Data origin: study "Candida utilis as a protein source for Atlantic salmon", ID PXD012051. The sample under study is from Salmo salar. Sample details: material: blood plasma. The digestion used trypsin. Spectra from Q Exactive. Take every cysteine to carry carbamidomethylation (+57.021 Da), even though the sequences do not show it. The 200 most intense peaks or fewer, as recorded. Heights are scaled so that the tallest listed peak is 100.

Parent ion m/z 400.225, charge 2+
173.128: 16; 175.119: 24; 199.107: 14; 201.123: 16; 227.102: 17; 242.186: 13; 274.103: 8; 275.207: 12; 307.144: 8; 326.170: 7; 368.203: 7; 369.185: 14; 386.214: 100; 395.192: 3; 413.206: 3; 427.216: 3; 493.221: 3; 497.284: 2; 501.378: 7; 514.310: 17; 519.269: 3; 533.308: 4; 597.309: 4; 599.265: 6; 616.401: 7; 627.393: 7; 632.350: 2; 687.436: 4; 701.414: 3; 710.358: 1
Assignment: GDLKPNR
ID confidence: very strong
Mods: none
Formula: C33H58N12O11
Matched intensity: 59%
Precursor neutral mass: 798.435 Da
Termini: one end was not made by the enzyme
Assignments:
386.214: y3
175.119: y1
514.310: y4
199.107: b4-NH3++
369.185: y3-NH3
242.186: int LK
368.203: y3-H2O
627.393: y5
497.284: y4-NH3